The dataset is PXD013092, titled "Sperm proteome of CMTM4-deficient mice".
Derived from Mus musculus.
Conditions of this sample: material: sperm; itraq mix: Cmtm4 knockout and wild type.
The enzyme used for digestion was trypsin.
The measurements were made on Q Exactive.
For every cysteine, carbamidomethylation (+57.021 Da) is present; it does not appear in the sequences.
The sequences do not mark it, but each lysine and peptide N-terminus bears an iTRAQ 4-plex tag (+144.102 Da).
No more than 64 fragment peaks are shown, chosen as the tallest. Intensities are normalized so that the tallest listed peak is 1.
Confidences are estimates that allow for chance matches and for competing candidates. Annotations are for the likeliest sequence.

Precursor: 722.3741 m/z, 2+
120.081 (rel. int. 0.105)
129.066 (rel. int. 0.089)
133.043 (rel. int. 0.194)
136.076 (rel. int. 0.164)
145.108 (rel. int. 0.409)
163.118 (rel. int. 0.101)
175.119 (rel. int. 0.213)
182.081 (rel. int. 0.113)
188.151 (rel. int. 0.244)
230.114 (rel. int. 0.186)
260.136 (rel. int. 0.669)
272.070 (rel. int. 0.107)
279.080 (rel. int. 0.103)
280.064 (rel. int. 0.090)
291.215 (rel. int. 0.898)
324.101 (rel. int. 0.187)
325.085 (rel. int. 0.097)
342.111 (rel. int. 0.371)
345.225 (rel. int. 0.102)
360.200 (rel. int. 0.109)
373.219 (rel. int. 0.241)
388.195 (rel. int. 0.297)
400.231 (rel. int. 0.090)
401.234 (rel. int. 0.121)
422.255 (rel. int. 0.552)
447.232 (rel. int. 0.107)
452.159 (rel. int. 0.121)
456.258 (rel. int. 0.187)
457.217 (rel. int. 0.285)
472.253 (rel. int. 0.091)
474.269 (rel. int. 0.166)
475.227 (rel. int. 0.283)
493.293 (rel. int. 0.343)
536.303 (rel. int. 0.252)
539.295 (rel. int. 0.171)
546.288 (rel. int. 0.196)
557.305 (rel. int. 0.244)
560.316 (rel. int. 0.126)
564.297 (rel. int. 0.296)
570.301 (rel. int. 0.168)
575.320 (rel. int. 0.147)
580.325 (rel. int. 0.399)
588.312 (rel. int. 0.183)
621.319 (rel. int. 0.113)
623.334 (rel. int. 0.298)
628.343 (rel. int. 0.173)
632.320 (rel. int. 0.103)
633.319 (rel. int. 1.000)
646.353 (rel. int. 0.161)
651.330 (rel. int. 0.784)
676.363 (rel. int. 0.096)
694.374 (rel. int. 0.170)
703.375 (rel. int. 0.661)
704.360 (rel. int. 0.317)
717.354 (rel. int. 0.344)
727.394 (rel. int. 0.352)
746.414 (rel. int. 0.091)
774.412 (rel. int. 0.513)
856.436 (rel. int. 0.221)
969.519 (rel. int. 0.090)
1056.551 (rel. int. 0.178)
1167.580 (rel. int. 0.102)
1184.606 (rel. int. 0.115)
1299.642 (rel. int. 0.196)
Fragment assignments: y1 at 291.215; y2 at 422.255; y3 at 493.293; y4 at 580.325; y5 at 727.394; y6 at 856.436; y7 at 969.519; y8 at 1056.551; y9 at 1184.606; b1 at 260.136; b2 at 388.195; b3 at 475.227; b4 at 588.312; b5 at 717.354; y9-NH3 at 1167.580; b3-H2O at 457.217; b4-H2O at 570.301; a2 at 360.200; a3 at 447.232; a4 at 560.316; imm(F) at 120.081; cleaved tag at 145.108
Peptide candidates:
1. N(deam)QSLEFSAMK	almost certain
Formula: C57[13C]6H102N14[15N]2O20S
Monoisotopic mass: 1442.7319 Da
Matched intensity: 40%
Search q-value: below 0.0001